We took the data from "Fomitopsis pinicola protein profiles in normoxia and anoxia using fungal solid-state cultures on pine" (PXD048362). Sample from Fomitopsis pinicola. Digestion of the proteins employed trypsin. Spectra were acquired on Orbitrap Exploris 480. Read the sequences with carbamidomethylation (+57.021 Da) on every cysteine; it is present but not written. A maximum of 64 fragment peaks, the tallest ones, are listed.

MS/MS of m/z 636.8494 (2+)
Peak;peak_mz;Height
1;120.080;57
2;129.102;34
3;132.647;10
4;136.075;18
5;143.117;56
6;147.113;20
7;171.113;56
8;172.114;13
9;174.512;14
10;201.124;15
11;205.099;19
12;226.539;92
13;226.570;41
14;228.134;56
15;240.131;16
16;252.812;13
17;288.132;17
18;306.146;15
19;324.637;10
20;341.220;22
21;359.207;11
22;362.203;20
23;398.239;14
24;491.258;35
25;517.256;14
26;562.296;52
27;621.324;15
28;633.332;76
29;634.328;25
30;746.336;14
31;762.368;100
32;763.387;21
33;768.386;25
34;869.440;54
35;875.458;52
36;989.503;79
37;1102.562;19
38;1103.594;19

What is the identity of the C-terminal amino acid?
Residue: arginine (R).

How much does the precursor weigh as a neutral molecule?
Computed: 1271.684 Da. Method: (m/z − 1.00728) × 2.

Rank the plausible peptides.
AVINLEAAGTTGR [very high]

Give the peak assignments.
- a2, 143.12
- b2, 171.11
- int(IN), 228.13
- int(INL), 341.22
- b4, 398.24
- y5, 491.26
- y6, 562.30
- y7, 633.33
- y8, 762.37
- y9, 875.46
- y10, 989.50

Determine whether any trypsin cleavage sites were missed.
None present.

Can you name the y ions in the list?
y5, y6, y7, y8, y9 and y10.

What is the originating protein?
Peptide hydrolase (FOMPIDRAFT_1060019, S8E916, Fomitopsis schrenkii), residues 231 to 243.

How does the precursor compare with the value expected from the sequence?
A theoretical m/z of 636.8490 puts the error at +0.7 ppm.